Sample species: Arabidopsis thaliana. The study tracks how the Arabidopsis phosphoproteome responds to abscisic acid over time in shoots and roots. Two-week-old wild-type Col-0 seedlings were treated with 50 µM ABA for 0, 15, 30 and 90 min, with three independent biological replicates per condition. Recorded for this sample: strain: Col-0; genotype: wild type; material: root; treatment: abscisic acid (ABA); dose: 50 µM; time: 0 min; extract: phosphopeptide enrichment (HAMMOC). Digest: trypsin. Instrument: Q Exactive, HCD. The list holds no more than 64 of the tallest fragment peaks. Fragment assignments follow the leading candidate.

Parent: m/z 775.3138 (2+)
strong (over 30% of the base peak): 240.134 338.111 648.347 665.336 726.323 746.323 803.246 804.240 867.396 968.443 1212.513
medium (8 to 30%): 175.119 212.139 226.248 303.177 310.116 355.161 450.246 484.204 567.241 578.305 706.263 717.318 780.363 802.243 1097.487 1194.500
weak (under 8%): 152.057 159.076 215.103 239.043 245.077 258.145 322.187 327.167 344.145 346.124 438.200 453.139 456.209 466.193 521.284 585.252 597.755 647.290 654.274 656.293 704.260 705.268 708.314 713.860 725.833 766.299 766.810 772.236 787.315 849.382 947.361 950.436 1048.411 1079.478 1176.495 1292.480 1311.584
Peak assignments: y1 175.119, y2 303.177, y3 450.246, y4 521.284, y5 578.305, y6 665.336, y7 780.363, y8 867.396, y9 968.443, y10 1097.487, y11 1212.513, y12 1311.584, y12^2 656.293, b2 239.043, b3 338.111, b4 453.139, y8-H2O 849.382, y9-H2O 950.436, y10-H2O 1079.478, y11-H2O 1194.500, y11-H2O^2 597.755, y12-H2O^2 647.290, b3-H3PO4 240.134, b4-H3PO4 355.161, b5-H3PO4 484.204, b6-H3PO4 585.252, b8-H3PO4 787.315, a3 310.116, precursor-H3PO4^2 726.323, precursor-H2O^2 766.299, int VD 215.103, int DE 245.077, int VDE 344.145, int DET 346.124
ID: S(+79.97)AVDETSDSGAFQR [high]
Chemical formula: C59H93N18O29P
Mass error: +2.4 ppm
Share of listed intensity explained: 65%
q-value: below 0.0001
Residues the ladder does not order: S1-A2